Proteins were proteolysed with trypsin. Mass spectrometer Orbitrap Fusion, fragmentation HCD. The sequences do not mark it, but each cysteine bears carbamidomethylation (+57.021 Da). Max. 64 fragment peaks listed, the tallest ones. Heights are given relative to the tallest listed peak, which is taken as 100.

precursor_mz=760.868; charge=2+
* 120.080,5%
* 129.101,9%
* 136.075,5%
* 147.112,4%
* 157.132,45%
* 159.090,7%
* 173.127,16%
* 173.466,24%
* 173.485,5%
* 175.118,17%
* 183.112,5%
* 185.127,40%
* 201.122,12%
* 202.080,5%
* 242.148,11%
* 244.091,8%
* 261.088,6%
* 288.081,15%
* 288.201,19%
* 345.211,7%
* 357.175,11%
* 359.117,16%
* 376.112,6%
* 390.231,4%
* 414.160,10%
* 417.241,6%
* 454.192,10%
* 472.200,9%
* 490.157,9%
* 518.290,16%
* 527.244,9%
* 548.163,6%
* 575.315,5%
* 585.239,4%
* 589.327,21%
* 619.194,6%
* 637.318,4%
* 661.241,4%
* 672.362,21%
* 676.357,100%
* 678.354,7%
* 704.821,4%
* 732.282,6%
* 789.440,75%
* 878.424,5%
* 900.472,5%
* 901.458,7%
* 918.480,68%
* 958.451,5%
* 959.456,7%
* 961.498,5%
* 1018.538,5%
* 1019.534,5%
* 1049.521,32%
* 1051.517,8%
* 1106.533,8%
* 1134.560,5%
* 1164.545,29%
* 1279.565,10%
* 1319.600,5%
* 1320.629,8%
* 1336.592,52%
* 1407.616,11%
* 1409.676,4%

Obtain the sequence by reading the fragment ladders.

The 2+ precursor ion, m/z 760.868, has neutral mass 1519.721 Da.

Here is the y series, read from the C-terminus and starting from water plus a proton (19.018):
y1 175.118: +156.100 = R
y2 288.201: +113.083 = L/I
y3 417.241: +129.040 = E
y4 518.290: +101.049 = T
y5 589.327: +71.037 = A
y6 676.357: +87.030 = S
y7 789.440: +113.083 = L/I
y8 918.480: +129.040 = E
y9 1049.521: +131.041 = M
y10 1164.545: +115.024 = D
y11 1279.565: +115.020 = D
y12 1336.592: +57.027 = G
From: last y ion; to: whole peptide (MH+); difference: 184.14 = a gap (could be A + L/I, in either order)

b series, reading in from the N-terminus, initial value a proton (1.007):
b2 185.127: +184.120 = a gap (could be A + L/I, in either order)
b3 242.148: +57.021 = G
b4 357.175: +115.027 = D
b5 472.200: +115.025 = D
b7 732.282: +260.082 = a gap (could be E + M, in either order)

Together the steps give <gap 184.120>GDDMELSATELR, with each open stretch written as its mass. L is written for L/I.

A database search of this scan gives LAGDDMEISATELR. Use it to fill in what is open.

LA accounts for the 184.120 gap (calc. 184.121).
The peptide's calculated mass is 1519.719 Da.

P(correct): 0.99
Explained peaks: 175.118: y1 | 288.201: y2 | 417.241: y3 | 518.290: y4 | 589.327: y5 | 676.357: y6 | 789.440: y7 | 918.480: y8 | 1049.521: y9 | 1164.545: y10 | 1279.565: y11 | 1336.592: y12 | 185.127: b2 | 242.148: b3 | 357.175: b4 | 472.200: b5 | 732.282: b7 | 900.472: y8-H2O | 901.458: y8-NH3 | 454.192: b5-H2O | 157.132: a2 | 173.127: internal IS-CO | 183.112: internal IS-H2O | 201.122: internal IS | 244.091: internal AGD | 261.088: internal ME | 288.081: internal GDD | 359.117: internal AGDD | 376.112: internal DME
Probably mixed in: SNPSHLIELDLTGNDPGQSGVK, charge 3, m/z 760.05; its peaks: 147.112: y1 | 202.080: b2 | 390.231: y4 | 672.362: y7 | 878.424: b8 | 958.451: y10 | 1106.533: b10